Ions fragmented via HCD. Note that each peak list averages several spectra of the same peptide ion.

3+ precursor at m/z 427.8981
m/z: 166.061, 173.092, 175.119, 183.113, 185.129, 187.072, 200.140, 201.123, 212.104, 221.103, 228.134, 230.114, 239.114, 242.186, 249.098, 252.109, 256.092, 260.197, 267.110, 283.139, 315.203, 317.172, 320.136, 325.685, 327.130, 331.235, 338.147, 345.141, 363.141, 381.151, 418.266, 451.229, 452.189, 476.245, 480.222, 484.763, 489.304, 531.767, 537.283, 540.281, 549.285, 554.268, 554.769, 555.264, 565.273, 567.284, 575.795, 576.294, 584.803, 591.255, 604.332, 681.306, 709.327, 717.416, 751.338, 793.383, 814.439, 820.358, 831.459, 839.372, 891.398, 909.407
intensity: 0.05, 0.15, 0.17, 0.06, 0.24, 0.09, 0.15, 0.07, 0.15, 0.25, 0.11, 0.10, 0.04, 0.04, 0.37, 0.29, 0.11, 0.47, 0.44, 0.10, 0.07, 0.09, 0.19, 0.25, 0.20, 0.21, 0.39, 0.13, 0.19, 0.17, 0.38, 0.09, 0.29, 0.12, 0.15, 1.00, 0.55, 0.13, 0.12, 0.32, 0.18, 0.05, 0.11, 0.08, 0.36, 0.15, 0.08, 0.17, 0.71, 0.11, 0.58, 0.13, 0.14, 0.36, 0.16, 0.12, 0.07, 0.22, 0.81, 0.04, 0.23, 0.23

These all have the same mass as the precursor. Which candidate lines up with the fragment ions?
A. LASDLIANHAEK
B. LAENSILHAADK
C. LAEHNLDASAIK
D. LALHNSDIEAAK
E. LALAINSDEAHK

Which one? C, LAEHNLDASAIK.

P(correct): 0.99
Ion assignments: 260.197 y2, 331.235 y3, 418.266 y4, 489.304 y5, 604.332 y6, 717.416 y7, 831.459 y8, 484.763 y9^2, 549.285 y10^2, 584.803 y11^2, 185.129 b2, 451.229 b4, 565.273 b5, 283.139 b5^2, 793.383 b7, 242.186 y2-H2O, 201.123 y4-NH3^2, 814.439 y8-NH3, 540.281 y10-H2O^2, 575.795 y11-H2O^2, 576.294 y11-NH3^2, 537.283 a5, 187.072 internal DA, 200.140 internal NL-CO, 212.104 internal ASA-H2O, 228.134 internal NL, 230.114 internal ASA, 239.114 internal EH-CO, 249.098 internal EH-H2O, 252.109 internal HN, 267.110 internal EH, 320.136 internal AEH-H2O, 338.147 internal AEH, 345.141 internal DASA, 363.141 internal EHN-H2O, 381.151 internal EHN, 452.189 internal AEHN, 480.222 internal HNLD